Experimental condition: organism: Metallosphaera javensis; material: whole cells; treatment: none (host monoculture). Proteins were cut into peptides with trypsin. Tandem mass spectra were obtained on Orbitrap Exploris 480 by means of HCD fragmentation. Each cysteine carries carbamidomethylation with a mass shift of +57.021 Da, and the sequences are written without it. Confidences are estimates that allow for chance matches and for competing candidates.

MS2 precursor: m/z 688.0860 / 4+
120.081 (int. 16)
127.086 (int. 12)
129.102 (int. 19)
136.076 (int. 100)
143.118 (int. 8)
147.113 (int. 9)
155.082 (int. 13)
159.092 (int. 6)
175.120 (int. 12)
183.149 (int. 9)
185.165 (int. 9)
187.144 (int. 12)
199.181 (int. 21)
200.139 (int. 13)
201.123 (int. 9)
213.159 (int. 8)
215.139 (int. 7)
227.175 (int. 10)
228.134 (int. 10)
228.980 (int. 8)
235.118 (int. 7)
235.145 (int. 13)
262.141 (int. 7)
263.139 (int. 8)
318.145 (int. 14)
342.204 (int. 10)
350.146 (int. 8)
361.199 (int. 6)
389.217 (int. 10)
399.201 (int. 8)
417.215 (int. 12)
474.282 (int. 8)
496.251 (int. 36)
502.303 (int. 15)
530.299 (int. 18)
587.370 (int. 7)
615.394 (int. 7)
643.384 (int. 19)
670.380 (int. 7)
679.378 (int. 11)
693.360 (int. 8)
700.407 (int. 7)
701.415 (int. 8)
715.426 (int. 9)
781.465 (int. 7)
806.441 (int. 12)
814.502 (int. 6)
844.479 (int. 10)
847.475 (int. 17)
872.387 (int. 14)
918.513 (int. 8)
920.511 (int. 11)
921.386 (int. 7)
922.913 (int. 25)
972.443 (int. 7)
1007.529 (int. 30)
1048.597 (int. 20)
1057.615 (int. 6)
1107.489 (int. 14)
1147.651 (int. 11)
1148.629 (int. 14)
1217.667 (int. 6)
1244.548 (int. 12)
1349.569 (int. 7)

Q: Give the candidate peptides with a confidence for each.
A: GPYVIIYVTGQQWHWDFYPHDK (confidence 0.99)

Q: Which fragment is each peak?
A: 136.076: immonium Y | 496.251: y4 | 922.913: y14 2+ | 199.181: int(II-CO) | 643.384: b6 | 129.102: y1-H2O | 530.299: b5 | 120.081: immonium F | 502.303: a5 | 318.145: b3 | 1107.489: y8 | 872.387: y13 2+ | 235.145: int(YV-CO) | 155.082: b2 | 127.086: a2 | 806.441: b7 | 417.215: b4 | 1244.548: y9 | 227.175: int(II) | 389.217: a4 | 185.165: int(VI-CO) | 147.113: y1 | 201.123: int(VT) | 213.159: int(VI) | 350.146: int(PHD) | 399.201: y3 | 263.139: int(YV) | 235.118: int(PH) | 262.141: y2 | 972.443: y15 2+ | 159.092: immonium W

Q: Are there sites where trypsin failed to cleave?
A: The peptide contains none.

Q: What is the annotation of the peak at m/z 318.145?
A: m/z 318.145 is b3: the first 3 residues (GPY), charge 1+.

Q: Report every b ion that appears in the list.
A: b2, b3, b4, b5, b6 and b7.

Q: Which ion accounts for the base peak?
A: The peak at m/z 136.076 comes from immonium Y, that is, the immonium ion of tyrosine.